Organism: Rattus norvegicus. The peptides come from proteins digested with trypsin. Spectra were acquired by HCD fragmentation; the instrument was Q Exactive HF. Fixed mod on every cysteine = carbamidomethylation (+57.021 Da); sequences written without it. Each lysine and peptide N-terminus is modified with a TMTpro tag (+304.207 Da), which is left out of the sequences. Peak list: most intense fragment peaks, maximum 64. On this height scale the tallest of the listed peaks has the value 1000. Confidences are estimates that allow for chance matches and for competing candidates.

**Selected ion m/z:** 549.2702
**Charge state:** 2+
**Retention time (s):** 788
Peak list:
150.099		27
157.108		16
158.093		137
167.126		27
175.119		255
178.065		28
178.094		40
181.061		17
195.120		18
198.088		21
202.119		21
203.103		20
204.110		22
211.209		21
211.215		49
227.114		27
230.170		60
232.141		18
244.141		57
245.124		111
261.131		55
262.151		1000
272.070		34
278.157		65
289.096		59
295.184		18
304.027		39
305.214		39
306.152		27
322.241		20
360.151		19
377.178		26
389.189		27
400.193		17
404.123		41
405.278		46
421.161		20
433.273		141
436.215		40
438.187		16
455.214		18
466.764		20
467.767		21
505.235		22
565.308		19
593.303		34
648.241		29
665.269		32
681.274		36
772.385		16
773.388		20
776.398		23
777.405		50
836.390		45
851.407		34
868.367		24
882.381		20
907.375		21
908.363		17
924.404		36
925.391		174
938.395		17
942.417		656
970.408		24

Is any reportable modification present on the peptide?
No.

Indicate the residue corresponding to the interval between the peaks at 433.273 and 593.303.
The distance between the peaks is 160.030, which fits the residue mass of cysteine (C) with carbamidomethylation, 160.031.

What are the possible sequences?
{"AGCQDSR": "firm"}

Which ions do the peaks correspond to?
175.119 [y1] | 262.151 [y2] | 377.178 [y3] | 505.235 [y4] | 665.269 [y5] | 433.273 [b2] | 593.303 [b3] | 836.390 [b5] | 157.108 [y1-H2O] | 158.093 [y1-NH3] | 244.141 [y2-H2O] | 245.124 [y2-NH3] | 360.151 [y3-NH3] | 648.241 [y5-NH3] | 405.278 [a2] | 565.308 [a3] | 289.096 [int. CQ] | 404.123 [int. CQD] | 305.214 [tag ion]

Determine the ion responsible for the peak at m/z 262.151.
m/z 262.151 is identified as y2, representing the last 2 residues (SR), charge 1+.